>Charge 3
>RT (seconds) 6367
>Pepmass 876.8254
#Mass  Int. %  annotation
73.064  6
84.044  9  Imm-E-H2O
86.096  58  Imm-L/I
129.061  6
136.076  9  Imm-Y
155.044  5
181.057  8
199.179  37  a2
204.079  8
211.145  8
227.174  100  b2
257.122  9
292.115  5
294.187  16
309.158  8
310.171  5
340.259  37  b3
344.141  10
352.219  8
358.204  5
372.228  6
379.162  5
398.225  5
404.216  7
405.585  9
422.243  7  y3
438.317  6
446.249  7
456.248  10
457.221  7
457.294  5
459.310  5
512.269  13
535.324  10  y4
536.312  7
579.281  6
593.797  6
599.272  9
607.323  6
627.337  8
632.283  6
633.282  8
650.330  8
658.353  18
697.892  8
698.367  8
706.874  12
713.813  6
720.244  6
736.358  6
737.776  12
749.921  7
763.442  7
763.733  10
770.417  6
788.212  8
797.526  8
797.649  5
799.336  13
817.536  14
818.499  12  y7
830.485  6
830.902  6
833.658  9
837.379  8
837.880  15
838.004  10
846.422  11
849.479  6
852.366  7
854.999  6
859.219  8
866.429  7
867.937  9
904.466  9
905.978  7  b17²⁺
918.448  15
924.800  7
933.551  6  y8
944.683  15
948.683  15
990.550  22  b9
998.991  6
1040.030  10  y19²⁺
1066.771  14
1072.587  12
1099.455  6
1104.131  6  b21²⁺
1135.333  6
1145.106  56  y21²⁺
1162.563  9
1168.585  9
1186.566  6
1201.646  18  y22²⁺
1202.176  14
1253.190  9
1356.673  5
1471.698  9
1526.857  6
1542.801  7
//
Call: LIIPIESSHLTASYLGDLGLLQFK
Confidence in the match: 90%
Mods: none | Chemical formula: C123H198N28O35 | Calculated mass: 2627.4574 Da | Matched intensity: 37% | Cleavages seen: 8 of 23 | Source protein: V-type proton ATPase subunit a (L484_026914, W9R0X8) | Location: 21-44

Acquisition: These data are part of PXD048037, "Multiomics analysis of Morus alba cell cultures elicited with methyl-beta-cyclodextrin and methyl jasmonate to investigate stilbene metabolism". This sample is of Morus alba origin. Sample conditions: material: suspension culture cells; extract: total protein, phenol extraction, tryptic digest; time: 24 h. The proteins had been digested by trypsin. Peptides were fragmented with CID and the spectra were recorded on 6550 iFunnel Q-TOF LC/MS.